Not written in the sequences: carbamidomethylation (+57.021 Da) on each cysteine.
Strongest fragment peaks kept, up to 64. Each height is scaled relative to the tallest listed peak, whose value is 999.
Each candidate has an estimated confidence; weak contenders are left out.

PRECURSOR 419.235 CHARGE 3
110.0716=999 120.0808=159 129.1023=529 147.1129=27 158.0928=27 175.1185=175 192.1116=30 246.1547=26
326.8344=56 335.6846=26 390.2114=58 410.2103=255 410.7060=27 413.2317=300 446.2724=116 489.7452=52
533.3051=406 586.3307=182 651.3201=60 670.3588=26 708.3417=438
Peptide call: RLNTTHSTVAR
Posterior probability: 99%
Modifications: none; Calculated monoisotopic mass: 1254.6793 Da; Source protein: Transcriptional regulator (PP_0055, Q88RS4); Location: 25-35; Protein's organism: Pseudomonas putida; Observed mass: 1254.683 Da
Explained peaks: 110.0716: imm H | 158.0928: y1-NH3 | 175.1185: y1 | 246.1547: y2 | 335.6846: y6++ | 413.2317: parent-H2O+++ | 446.2724: y4 | 533.3051: y5 | 586.3307: b5 | 670.3588: y6

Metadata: Source organism: Pseudomonas putida KT2440. Sample details: strain: PaW85 (KT2440 isogenic); material: whole cells; genotype: truA deletion; medium: M9 glucose + casamino acids; time: mid-log phase. Protein digestion was performed with trypsin. MS instrument: LTQ Orbitrap XL.